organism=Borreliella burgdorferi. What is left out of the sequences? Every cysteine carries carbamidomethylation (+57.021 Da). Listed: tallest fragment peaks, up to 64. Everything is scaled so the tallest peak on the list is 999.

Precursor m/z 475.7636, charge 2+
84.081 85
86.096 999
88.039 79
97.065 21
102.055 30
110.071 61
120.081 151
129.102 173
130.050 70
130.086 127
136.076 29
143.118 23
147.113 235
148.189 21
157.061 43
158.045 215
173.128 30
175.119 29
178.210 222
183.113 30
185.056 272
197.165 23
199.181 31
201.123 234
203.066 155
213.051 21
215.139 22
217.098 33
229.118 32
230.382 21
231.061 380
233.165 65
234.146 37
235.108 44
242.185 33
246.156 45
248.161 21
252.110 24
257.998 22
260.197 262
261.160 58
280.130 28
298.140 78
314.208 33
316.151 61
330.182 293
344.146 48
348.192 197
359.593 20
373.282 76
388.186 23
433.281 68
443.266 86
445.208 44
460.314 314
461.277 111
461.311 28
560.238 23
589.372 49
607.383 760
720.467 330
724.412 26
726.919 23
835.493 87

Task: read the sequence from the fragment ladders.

The precursor appears at m/z 475.7636 with charge 2+; its neutral mass is 949.513 Da.

y fragments, read from the C-terminus, starting with one water and one proton (19.018):
y1 147.113: +128.095 = K
y2 260.197: +113.084 = L/I
y3 373.282: +113.085 = L/I
y4 460.314: +87.032 = S
y5 607.383: +147.069 = F
y6 720.467: +113.084 = L/I
y7 835.493: +115.026 = D
MH+ - last y ion: 115.03 = a mass that would fit D

Stepping through the b ions from the N-terminus, beginning from a proton (1.007):
b2 231.061: +230.054 = a mass that would fit D + D
b3 344.146: +113.085 = L/I

Reading, N- to C-terminus: <gap 115.03>DLFSLLK (unresolved stretches are given as masses). L stands for leucine or isoleucine, which have the same mass.

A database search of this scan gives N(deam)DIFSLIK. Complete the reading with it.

N(deam) weighs 115.027, for the gap of 115.03.
The whole peptide comes to 949.512 Da, against 949.513 measured.

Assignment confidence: 99%
Fragment annotation:
84.081 → immonium K-NH3
86.096 → immonium L/I
88.039 → a1
120.081 → immonium F
129.102 → y1-H2O
130.086 → y1-NH3
147.113 → y1
173.128 → internal SL-CO
183.113 → internal SL-H2O
201.123 → internal SL
203.066 → a2
213.051 → b2-H2O
217.098 → internal FS-H2O
229.118 → internal DI
231.061 → b2
233.165 → internal IF-CO
235.108 → internal FS
242.185 → y2-H2O
260.197 → y2
261.160 → internal IF
314.208 → internal SLI
316.151 → a3
330.182 → internal IFS-H2O
344.146 → b3
348.192 → internal IFS
373.282 → y3
460.314 → y4
461.277 → internal IFSL
461.311 → y4 iso1
560.238 → b5-H2O
589.372 → y5-H2O
607.383 → y5
720.467 → y6
835.493 → y7